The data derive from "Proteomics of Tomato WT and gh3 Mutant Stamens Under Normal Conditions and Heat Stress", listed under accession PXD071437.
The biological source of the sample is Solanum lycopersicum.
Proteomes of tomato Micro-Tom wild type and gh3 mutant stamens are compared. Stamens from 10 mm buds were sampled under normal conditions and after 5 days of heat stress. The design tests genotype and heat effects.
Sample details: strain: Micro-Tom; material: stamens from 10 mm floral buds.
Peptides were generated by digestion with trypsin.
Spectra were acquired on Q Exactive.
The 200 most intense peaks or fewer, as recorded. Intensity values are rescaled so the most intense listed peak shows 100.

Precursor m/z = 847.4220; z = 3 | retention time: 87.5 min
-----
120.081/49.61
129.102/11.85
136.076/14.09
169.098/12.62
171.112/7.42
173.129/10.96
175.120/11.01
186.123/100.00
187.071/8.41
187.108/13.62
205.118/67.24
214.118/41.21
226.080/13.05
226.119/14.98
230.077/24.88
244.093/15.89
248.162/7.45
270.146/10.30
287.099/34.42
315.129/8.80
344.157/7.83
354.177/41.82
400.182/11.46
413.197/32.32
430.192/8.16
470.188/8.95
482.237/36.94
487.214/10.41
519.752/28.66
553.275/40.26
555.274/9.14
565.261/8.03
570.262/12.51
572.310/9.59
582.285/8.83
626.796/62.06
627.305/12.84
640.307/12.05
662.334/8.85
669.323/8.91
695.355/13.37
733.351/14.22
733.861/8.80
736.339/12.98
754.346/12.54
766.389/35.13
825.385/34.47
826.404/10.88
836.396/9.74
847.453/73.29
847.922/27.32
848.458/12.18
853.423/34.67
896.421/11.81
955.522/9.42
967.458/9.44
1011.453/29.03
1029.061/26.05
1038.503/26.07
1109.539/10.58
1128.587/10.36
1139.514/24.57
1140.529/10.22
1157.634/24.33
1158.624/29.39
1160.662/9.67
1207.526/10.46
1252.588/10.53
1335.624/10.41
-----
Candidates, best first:
#1 NVPQQQASNAADQLASLSLNDGLVS (good, 90%)
Molecular formula: C105H174N32O41 | Calculated mass: 2539.2514 Da | Precursor mass error: -2.9 ppm | Matched intensity: 41% | Protein match: Polyadenylate-binding protein (LOC101258105, A0A3Q7FCR4) | Order taken from the database: N1-V2, P3-Q6, D12-L23, V24-S25
Matched peaks:
| m/z | ion |
|---|---|
| 186.123 | a2 |
| 205.118 | y2 |
| 354.177 | internal PQQ |
| 214.118 | b2 |
| 553.275 | internal PQQQA |
| 482.237 | internal PQQQ |
| 766.389 | b7 |
| 853.423 | b8 |
| 287.099 | internal NDG |
| 1038.503 | b10 |
| 187.108 | y2-H2O |
| 695.355 | b6 |
| 640.307 | internal PQQQAS |
| 400.182 | internal LNDG |
| 1109.539 | b11 |
| 1207.526 | b12-NH3 |
| 1335.624 | b13-NH3 |
| 836.396 | b8-NH3 |
| 967.458 | b9 |
| 315.129 | internal ADQ |
| 430.192 | internal SLND |
| 344.157 | internal ASNA |